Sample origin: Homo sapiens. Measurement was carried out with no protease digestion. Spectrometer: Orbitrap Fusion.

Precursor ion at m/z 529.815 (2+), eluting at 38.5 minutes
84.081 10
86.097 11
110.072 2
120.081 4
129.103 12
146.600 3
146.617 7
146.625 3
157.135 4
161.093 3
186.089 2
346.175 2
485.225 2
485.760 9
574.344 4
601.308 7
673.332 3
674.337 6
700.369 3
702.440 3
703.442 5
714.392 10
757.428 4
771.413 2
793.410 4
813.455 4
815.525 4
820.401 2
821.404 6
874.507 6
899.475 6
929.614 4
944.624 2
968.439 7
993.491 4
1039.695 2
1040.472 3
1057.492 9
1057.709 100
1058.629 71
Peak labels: 874.507 [y7], 700.369 [b6], 813.455 [b7], 157.135 [a2], 84.081 [immonium K-NH3], 86.097 [immonium L/I]
Leading candidate: ALTERELKV (0.90)
Modified residues: none
Elemental formula: C46H83N13O15
Calculated monoisotopic mass: 1057.6132 Da
Explained intensity: 11%
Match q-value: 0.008
From protein: KN motif and ankyrin repeat domain-containing protein 2 (KANK2, Q63ZY3)
Position in protein: 610-618
Taxon: Homo sapiens
Precursor neutral mass: 1057.615 Da
Order not shown by the fragments: A1-L2, T3-E6, K8-V9